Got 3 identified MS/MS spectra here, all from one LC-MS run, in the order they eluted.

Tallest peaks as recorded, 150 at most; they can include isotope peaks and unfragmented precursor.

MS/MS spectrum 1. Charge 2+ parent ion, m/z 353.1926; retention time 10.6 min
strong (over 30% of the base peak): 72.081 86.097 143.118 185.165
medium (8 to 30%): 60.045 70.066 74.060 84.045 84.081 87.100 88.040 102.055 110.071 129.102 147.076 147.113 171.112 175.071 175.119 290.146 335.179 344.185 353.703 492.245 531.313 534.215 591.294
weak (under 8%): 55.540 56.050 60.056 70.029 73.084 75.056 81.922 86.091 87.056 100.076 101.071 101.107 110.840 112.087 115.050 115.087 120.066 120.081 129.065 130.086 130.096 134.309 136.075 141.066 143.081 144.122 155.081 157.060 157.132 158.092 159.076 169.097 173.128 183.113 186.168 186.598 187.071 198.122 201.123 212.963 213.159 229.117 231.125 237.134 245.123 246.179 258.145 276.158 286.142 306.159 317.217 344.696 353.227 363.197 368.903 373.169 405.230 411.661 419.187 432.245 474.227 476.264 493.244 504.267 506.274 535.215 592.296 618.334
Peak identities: y1 (147.113); y2 (246.179); y3 (317.217); y4 (432.245); y5 (531.313); b2 (175.071); y1-H2O (129.102); y1-NH3 (130.086); b2-H2O (157.060); a1 (60.045); a2 (147.076); precursor-H2O^2+ (344.185); internal VDA (286.142); internal SVDA (373.169); immonium V (72.081); immonium K-NH3 (84.081); immonium D (88.040); immonium K (101.107); immonium V M+1 (73.084)
Best match: SSVDAVK [confident]
Theoretical neutral mass: 704.3705 Da | Error: +0.3 ppm | Residues whose order the peaks leave open: none

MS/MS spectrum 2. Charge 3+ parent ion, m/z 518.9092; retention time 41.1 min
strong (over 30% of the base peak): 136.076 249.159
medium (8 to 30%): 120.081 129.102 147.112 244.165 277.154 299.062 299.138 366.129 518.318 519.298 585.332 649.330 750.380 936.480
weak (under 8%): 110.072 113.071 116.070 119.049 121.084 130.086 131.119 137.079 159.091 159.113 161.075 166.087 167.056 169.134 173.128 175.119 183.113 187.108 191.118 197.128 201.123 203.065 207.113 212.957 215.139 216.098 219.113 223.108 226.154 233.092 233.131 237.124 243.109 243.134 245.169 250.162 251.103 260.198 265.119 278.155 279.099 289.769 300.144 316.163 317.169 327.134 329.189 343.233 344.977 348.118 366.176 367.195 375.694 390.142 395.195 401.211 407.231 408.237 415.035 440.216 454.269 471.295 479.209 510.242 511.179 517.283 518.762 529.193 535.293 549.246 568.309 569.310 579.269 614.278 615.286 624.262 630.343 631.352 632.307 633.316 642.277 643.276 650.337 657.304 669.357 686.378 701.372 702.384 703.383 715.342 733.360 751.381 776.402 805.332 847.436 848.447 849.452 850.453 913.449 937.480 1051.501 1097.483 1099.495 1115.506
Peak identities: y1 (147.112); y2 (260.198); y3 (407.231); y4 (535.293); y5 (649.330); y6 (750.380); y6^2+ (375.694); y7 (913.449); y9 (1115.506); b2 (277.154); b3 (440.216); b5 (642.277); b6 (805.332); y1-H2O (129.102); y1-NH3 (130.086); y3-CH4SO (343.233); y4-CH4SO (471.295); y4-H2O (517.283); y5-CH4SO (585.332); y5-NH3 (632.307); y6-CH4SO (686.378); y6-NH3 (733.360); y9-CH4SO (1051.501); y9-H2O (1097.483); y9-H2O^2+ (549.246); b5-H2O (624.262); a2 (249.159); a5 (614.278); internal SD (203.065); internal TN (216.098); internal YS-CO (223.108); internal YS-H2O (233.092); internal YT-CO (237.124); internal NQ (243.109); internal YS (251.103); internal YT (265.119); internal DY (279.099); internal YY-CO (299.138); internal YY (327.134); internal YSD-H2O (348.118); internal YSD (366.129); internal NQM(+15.99) (390.142); internal YYSD (529.193); immonium Y (136.076); immonium Y M+1 (137.079); a2 M+1 (250.162); b2 M+1 (278.155); internal YY-CO M+1 (300.144); y3 M+1 (408.237); y5-NH3 M+1 (633.316); b5 M+1 (643.276); y5 M+1 (650.337); y6 M+1 (751.381)
Best match: IYYSDYTNQM(+15.99)IK [confident]
Theoretical neutral mass: 1553.7072 Da | Error: -0.9 ppm | Residues whose order the peaks leave open: I1-Y2, S4-D5

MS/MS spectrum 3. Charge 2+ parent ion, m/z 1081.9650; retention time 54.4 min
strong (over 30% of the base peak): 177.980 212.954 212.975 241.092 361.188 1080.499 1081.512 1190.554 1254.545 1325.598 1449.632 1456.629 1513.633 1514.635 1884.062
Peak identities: y3 (361.188); y11 (1254.545); y12 (1325.598); y13 (1456.629); y14 (1513.633); y11-CH4SO (1190.554); b3-H2O (241.092); y14 M+1 (1514.635)
Best match: NGSYDIGMAC(+71.04)GVESM(+15.99)SLADR [fairly confident]
Theoretical neutral mass: 2161.9078 Da | Error: +3.5 ppm | Residues whose order the peaks leave open: N1-I6, C10-L17, A18-R20

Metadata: Organism(s): Bos taurus. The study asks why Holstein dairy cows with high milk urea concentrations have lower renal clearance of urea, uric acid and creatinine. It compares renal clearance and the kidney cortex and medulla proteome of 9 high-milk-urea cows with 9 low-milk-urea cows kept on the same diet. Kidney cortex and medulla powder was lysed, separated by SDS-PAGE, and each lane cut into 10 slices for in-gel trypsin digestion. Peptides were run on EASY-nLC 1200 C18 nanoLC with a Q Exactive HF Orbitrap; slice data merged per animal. Conditions of this sample: strain: German Holstein; material: kidney cortex and medulla; medium: total mixed ration, 15% crude protein. The digestion used trypsin. For these measurements the instrument was Q Exactive HF.